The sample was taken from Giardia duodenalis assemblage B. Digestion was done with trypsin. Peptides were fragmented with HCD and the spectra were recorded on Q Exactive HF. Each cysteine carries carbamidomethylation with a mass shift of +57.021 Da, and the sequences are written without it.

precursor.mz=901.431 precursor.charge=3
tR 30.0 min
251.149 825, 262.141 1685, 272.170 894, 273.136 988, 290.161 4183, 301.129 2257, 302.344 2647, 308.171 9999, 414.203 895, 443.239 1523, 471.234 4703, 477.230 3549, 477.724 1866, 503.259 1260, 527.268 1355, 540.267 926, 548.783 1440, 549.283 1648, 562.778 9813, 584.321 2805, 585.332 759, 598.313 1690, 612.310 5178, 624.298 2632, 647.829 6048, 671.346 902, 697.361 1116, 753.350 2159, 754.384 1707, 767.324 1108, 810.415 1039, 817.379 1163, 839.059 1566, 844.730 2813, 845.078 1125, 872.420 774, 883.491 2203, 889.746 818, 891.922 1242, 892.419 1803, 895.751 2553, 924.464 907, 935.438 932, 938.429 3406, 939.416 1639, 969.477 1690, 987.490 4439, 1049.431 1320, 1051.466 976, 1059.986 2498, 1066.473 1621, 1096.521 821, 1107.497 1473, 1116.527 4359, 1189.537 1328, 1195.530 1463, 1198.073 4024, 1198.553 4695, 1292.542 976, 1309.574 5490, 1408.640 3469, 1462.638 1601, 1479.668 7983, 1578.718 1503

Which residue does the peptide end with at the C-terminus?
Lysine (K).

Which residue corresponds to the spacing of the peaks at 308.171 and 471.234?
The gap equals 163.063 and corresponds to tyrosine (Y), which has a residue mass of 163.063.

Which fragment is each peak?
{"y2 +DK": 262.141, "y4 +SQ": 477.230, "y5 +F": 624.298, "y6 +E": 753.350, "y8 +GQ": 938.429, "y9 +Q": 1066.473, "y10 +E": 1195.530, "y11 +N": 1309.574, "y12 +V": 1408.640, "y13 +A": 1479.668, "y14 +V": 1578.718, "y19^2+": 1059.986, "y20^2+ +L": 1116.527, "y21^2+ +Y": 1198.073, "y22^3+ +H": 844.730, "b3 +GLH": 308.171, "b4 +Y": 471.234, "b5 +L": 584.321, "b6 +S": 671.346, "b9 +TTN": 987.490, "b10^2+ +H": 562.778, "b11^2+ +V": 612.310, "b12^2+ +A": 647.829, "b13^2+ +V": 697.361, "b14^2+ +N": 754.384, "y11-NH3": 1292.542, "y13-NH3": 1462.638, "y19-NH3^2+": 1051.466, "y21-NH3^2+": 1189.537, "b3-H2O": 290.161, "b9-H2O": 969.477, "a4": 443.239, "precursor-NH3^3+": 895.751, "internal LH": 251.149, "internal HY-CO": 273.136, "internal HY": 301.129}

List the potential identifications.
GLHYLSTTNHVAVNEQGQEFSQDK (0.99)